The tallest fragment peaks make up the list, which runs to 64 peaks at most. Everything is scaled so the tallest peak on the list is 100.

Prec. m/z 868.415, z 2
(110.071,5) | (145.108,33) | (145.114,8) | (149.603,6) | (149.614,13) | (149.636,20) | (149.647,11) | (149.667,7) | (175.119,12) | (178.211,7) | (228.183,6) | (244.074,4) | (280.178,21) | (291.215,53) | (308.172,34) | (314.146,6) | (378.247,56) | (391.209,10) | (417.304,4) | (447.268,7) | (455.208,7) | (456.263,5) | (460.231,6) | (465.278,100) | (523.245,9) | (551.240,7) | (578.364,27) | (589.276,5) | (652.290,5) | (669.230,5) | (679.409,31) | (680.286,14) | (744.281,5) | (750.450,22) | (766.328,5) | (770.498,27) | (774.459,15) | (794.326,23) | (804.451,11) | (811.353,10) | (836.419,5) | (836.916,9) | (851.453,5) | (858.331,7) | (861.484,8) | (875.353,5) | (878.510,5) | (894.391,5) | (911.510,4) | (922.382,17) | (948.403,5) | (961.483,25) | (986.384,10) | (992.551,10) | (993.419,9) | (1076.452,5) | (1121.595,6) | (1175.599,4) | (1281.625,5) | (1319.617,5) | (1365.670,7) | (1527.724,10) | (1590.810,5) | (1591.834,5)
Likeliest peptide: (itraq4)-YM(ox)C(cam)ENQATISSK(itraq4)
Confidence: 99%
PTMs: an iTRAQ 4-plex tag on the N-terminus, oxidation on M2, carbamidomethylation on C3 and an iTRAQ 4-plex tag on K12 | Chemical formula: C66[13C]6H118N18[15N]2O25S2 | Calculated monoisotopic mass: 1734.8160 Da | Source protein: Albumin (Alb, P07724) | Residues whose order the peaks leave open: none
What each peak is: whole tag at 145.108; a1 at 280.178; y1 at 291.215; b1 at 308.172; internal NQA at 314.146; y2 at 378.247; b2-CH4SO at 391.209; y3-H2O at 447.268; b2 at 455.208; y3 at 465.278; b3-CH4SO at 551.240; y4 at 578.364; y5 at 679.409; b4-CH4SO at 680.286; b4 at 744.281; y6 at 750.450; b5-CH4SO at 794.326; precursor-CH4SO++ at 836.419; precursor-CH4SO++ M+1 at 836.916; b5 at 858.331; y7-NH3 at 861.484; y7 at 878.510; b6-CH4SO at 922.382; b6 at 986.384; y8 at 992.551; b7-CH4SO at 993.419; y9 at 1121.595; y10 at 1281.625

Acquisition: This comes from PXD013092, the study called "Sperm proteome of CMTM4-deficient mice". Sampled organism(s): Mus musculus. Experimental condition: material: sperm; itraq mix: Cmtm4 knockout and wild type. The digestion used trypsin. The mass spectrometer was Q Exactive.